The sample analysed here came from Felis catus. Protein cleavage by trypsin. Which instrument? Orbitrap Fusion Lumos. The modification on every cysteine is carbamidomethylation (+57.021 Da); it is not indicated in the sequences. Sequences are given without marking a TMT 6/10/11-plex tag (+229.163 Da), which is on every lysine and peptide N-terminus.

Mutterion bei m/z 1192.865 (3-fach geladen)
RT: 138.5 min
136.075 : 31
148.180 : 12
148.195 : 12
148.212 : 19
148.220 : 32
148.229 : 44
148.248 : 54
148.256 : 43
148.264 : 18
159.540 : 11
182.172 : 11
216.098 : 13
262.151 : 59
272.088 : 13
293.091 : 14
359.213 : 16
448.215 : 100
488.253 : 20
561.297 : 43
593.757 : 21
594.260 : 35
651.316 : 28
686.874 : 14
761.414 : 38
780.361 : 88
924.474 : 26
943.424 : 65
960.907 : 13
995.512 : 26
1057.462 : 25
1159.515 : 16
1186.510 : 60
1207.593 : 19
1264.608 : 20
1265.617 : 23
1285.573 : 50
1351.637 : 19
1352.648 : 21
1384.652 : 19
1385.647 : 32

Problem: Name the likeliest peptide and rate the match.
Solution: EEYEYNEVVTYSCDQSSGPDAYSLIGESR, 0.99

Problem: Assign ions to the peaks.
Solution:
mz,ion
136.075,imm(Y)
216.098,y4-NH3(2+)
262.151,y2
359.213,b1
448.215,y4
488.253,b2
561.297,y5
651.316,b3
761.414,y7
780.361,b4
924.474,y8
943.424,b5
995.512,y9
1057.462,b6
1186.510,b7
1207.593,y11
1264.608,y12
1265.617,y12 M+1
1285.573,b8
1351.637,y13
1352.648,y13 M+1
1384.652,b9

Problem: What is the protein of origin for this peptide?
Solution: Sushi domain-containing protein (LOC102899273, A0ABI7W8L8), residues 187 to 215.